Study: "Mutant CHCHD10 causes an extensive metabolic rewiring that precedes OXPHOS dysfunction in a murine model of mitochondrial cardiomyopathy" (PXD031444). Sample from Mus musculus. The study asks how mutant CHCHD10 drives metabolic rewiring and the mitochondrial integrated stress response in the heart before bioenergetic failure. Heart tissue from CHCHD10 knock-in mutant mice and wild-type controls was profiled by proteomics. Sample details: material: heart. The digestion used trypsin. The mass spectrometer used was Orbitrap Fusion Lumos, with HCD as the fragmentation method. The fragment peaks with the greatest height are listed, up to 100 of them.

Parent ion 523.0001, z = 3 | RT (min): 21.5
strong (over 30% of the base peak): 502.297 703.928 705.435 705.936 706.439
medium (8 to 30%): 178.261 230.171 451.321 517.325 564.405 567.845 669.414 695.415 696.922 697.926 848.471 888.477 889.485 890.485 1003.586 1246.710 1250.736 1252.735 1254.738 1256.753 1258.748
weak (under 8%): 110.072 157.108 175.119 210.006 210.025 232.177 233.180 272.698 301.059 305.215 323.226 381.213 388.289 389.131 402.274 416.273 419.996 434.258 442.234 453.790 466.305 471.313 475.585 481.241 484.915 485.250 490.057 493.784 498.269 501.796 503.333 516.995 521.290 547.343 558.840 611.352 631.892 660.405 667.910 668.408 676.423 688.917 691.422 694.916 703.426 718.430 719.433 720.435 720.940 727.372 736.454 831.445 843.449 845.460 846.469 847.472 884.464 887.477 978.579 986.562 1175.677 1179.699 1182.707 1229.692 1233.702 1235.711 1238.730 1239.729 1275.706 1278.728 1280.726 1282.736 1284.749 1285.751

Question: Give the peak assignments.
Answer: 502.30 b_6^2 | 564.41 y_2 | 517.33 prec-NH3^3 | 451.32 y_1 | 848.47 y_5-NH3 | 1003.59 b_6 | 305.22 cleaved tag | 416.27 b_4^2 | 736.45 y_4 | 493.78 b_6-NH3^2 | 558.84 b_7^2 | 719.43 y_4-NH3 | 986.56 b_6-NH3 | 978.58 y_6 | 517.00 prec-H2O^3

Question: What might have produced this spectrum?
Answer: RK[+304.2071]LEGDLK[+304.2071] (95%)

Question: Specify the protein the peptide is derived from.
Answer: Myosin-2 (Myh2, G3UW82), residues 1060 to 1067 (not unique: other genes encoding it, 8).